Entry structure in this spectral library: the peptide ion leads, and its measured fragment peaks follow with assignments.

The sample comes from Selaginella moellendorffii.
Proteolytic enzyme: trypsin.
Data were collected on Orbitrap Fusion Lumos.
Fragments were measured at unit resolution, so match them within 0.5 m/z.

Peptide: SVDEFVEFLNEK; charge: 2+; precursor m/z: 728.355
mz:390.36; h:53; ann:y3
mz:503.54; h:25; ann:y4
mz:557.48; h:19
mz:560.40; h:27; ann:b5-H2O
mz:578.43; h:18; ann:b5
mz:650.59; h:56; ann:y5
mz:651.51; h:17; ann:y5 isotope
mz:658.57; h:38
mz:659.53; h:48; ann:b6-H2O
mz:677.47; h:30; ann:b6
mz:710.69; h:25
mz:712.80; h:35
mz:713.62; h:21
mz:716.26; h:24
mz:719.40; h:43; ann:precursor-H2O²⁺
mz:757.65; h:28
mz:758.69; h:24
mz:759.86; h:27
mz:762.61; h:16; ann:y6-NH3
mz:779.62; h:100; ann:y6
mz:780.58; h:26; ann:y6 isotope
mz:788.54; h:22; ann:b7-H2O
mz:806.57; h:19; ann:b7
mz:822.00; h:41
mz:822.71; h:16
mz:878.69; h:83; ann:y7
mz:879.64; h:24; ann:y7 isotope
mz:883.77; h:64
mz:913.79; h:20
mz:935.63; h:23; ann:b8-H2O
mz:984.22; h:18
mz:1025.81; h:49; ann:y8
mz:1026.80; h:32; ann:y8 isotope
mz:1048.74; h:38; ann:b9-H2O
mz:1049.70; h:18; ann:b9-H2O isotope
mz:1066.73; h:55; ann:b9
mz:1067.70; h:26; ann:b9 isotope
mz:1269.86; h:50; ann:y10
mz:1270.85; h:25; ann:y10 isotope
mz:1310.78; h:16
Reliability: 0.99

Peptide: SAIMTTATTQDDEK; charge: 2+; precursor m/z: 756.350
mz:506.43; h:18; ann:y4
mz:587.41; h:13; ann:b6-H2O
mz:620.98; h:16; ann:y11²⁺
mz:640.47; h:15
mz:654.43; h:24
mz:658.53; h:15; ann:b7-H2O
mz:676.55; h:15; ann:b7
mz:677.69; h:17; ann:y12²⁺
mz:691.69; h:26
mz:692.58; h:14
mz:702.07; h:13
mz:712.88; h:14
mz:721.27; h:14
mz:724.77; h:16
mz:729.73; h:16
mz:730.45; h:11
mz:732.15; h:12
mz:734.50; h:17
mz:735.49; h:35; ann:y6
mz:736.57; h:15; ann:y6 isotope
mz:738.70; h:90
mz:739.51; h:20
mz:743.62; h:26
mz:744.55; h:18
mz:746.79; h:40
mz:747.65; h:100; ann:precursor-H2O²⁺
mz:791.60; h:23
mz:825.11; h:11
mz:836.57; h:56; ann:y7
mz:850.17; h:12
mz:904.65; h:12
mz:907.68; h:29; ann:y8
mz:1006.81; h:24; ann:b10
mz:1008.76; h:33; ann:y9
mz:1009.72; h:17; ann:y9 isotope
mz:1067.71; h:14
mz:1068.83; h:16
mz:1109.80; h:39; ann:y10
mz:1110.84; h:17; ann:y10 isotope
mz:1240.84; h:14; ann:y11
Reliability: 0.99